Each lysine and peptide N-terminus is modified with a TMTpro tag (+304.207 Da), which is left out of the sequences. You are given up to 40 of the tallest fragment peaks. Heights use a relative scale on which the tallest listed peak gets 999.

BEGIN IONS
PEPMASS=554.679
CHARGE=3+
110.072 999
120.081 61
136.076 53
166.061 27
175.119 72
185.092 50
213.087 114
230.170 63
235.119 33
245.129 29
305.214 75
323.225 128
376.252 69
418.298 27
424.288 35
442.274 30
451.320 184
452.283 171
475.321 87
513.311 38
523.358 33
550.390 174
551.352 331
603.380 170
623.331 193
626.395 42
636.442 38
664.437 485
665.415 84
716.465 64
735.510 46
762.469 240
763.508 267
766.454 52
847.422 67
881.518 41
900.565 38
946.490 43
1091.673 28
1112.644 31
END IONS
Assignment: FVLVHPDVK
Probability correct: 99%
Modifications: only the fixed ones; Molecular formula: C67[13C]14H130N14[15N]4O18; Calculated monoisotopic mass: 1661.0162 Da; Intensity explained: 73%; Order not fixed by the main ion series: none
Peaks accounted for:
110.072 → imm H
120.081 → imm F
185.092 → internal PD-28
213.087 → internal PD
235.119 → internal HP
305.214 → whole tag
424.288 → a(1)
451.320 → y(1)
452.283 → b(1)
523.358 → a(2)
550.390 → y(2)
551.352 → b(2)
636.442 → a(3)
664.437 → b(3)
665.415 → y(3)
735.510 → a(4)
762.469 → y(4)
763.508 → b(4)
881.518 → y(5)-18
900.565 → b(5)
1112.644 → b(7)

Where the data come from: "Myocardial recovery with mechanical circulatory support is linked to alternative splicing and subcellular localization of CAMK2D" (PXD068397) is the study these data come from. Sample source (organism): Homo sapiens. Digested with trypsin. MS used: Q Exactive HF-X. Processing: isotope clusters collapsed and converted to charge 1; other peaks left as measured.